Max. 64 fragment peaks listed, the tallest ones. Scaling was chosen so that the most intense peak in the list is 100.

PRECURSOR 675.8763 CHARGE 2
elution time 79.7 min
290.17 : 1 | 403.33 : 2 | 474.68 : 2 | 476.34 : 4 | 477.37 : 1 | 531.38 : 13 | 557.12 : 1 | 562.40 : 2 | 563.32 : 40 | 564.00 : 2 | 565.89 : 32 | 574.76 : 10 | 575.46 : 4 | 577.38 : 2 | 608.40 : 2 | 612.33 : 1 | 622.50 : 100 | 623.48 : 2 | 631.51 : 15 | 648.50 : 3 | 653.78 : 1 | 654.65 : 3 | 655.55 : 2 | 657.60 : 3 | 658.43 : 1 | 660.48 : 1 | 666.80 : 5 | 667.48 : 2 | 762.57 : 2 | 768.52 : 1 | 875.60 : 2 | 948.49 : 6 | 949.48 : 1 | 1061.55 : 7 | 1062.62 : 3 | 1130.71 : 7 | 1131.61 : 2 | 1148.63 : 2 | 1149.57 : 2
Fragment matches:
290.17 → y(3)
875.60 → y(9)
476.34 → b(2)
577.38 → b(3)
948.49 → b(7)
1061.55 → b(8)
1148.63 → b(9)
1130.71 → b(9)-18
666.80 → precursor-18(2+)
477.37 → b(2) isotope
949.48 → b(7) isotope
1062.62 → b(8) isotope
1149.57 → b(9) isotope
Putative peptide: [TMT6plex]-FVTGQGEISLA (90%)
PTMs: a TMT 6/10/11-plex tag on the N-terminus | Chemical formula: C58[13C]4H100N13[15N]O19 | Precursor mass error: -1.0 ppm | Protein match: Photosystem II extrinsic protein O (psbO, P11472) | Residues: 219-229 | Protein's organism: Synechococcus elongatus | Measured neutral mass: 1349.738 Da | Specificity: one end was not made by the enzyme | Order not fixed by the main ion series: F1-V2, G4-E7, L10-A11

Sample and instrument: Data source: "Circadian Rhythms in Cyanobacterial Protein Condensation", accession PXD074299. The sample under study is from Synechococcus elongatus PCC 7942 = FACHB-805. The study asks how the circadian clock controls glycogen metabolism in the cyanobacterium Synechococcus elongatus PCC 7942, focusing on rhythmic condensation of glycogen synthase GlgA. Cells collected at dawn and dusk were separated into insoluble pellet and soluble supernatant fractions, and their proteomes were compared by TMT-labelled quantitative proteomics. The sample: strain: PCC 7942; time: dawn; extract: soluble supernatant fraction. Cleaved with trypsin. Spectra from Orbitrap Fusion Lumos, fragmentation method CID. Low-resolution MS/MS; allow 0.5 m/z on fragment masses.